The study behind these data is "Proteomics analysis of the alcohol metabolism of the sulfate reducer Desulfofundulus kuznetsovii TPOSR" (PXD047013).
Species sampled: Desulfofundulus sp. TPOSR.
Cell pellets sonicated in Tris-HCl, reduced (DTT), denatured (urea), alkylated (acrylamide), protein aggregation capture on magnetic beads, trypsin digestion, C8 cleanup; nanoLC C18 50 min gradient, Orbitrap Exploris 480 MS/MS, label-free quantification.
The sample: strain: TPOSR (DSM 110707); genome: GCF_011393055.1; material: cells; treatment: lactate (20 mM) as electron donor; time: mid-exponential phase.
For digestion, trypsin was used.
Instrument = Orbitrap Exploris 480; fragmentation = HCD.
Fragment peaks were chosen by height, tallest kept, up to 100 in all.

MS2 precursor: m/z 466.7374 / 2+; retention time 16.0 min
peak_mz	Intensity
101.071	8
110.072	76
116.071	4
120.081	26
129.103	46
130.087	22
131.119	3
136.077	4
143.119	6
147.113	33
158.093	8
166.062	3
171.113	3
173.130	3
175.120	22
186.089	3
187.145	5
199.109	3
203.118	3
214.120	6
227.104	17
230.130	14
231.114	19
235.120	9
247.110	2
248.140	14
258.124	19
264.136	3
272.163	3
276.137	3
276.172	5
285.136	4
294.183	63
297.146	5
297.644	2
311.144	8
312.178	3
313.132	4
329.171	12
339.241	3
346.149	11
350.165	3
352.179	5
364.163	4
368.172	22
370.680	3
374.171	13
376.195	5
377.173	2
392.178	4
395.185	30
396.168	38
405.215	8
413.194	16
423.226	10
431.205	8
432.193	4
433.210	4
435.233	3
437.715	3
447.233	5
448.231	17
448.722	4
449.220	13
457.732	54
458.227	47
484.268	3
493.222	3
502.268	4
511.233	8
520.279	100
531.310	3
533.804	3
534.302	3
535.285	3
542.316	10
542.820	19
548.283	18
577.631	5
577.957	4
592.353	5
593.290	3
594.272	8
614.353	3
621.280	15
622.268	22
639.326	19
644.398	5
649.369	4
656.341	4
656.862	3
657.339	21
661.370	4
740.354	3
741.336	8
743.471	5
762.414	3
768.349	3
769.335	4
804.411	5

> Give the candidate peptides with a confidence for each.
* QFHPEFK, 99%

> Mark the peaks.
147.113: y1; 294.183: y2; 423.226: y3; 520.279: y4; 657.339: y5; 329.171: y5^2+; 804.411: y6; 276.137: b2; 413.194: b3; 129.103: y1-18; 130.087: y1-17; 276.172: y2-18; 405.215: y3-18; 502.268: y4-18; 639.326: y5-18; 258.124: b2-18; 395.185: b3-18; 396.168: b3-17; 493.222: b4-17; 621.280: b5-18; 622.268: b5-17; 311.144: b5-18^2+; 768.349: b6-18; 769.335: b6-17; 101.071: a1; 248.140: a2; 457.732: parent-18^2+; 458.227: parent-17^2+; 199.109: int. PE-28; 227.104: int. PE; 235.120: int. HP; 285.136: int. FH; 364.163: int. HPE; 374.171: int. PEF; 511.233: int. FHPE; 110.072: Imm-H; 120.081: Imm-F

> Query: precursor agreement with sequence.
The calculated m/z comes out at 466.7349, for an error of +5.4 ppm.

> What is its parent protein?
CTP synthase (pyrG, A0A6N7ISP2, Desulfofundulus thermobenzoicus), residues 506 to 512; it is shared, with other genes numbering 1.

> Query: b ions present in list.
b2 and b3.

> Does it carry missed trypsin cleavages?
None were missed.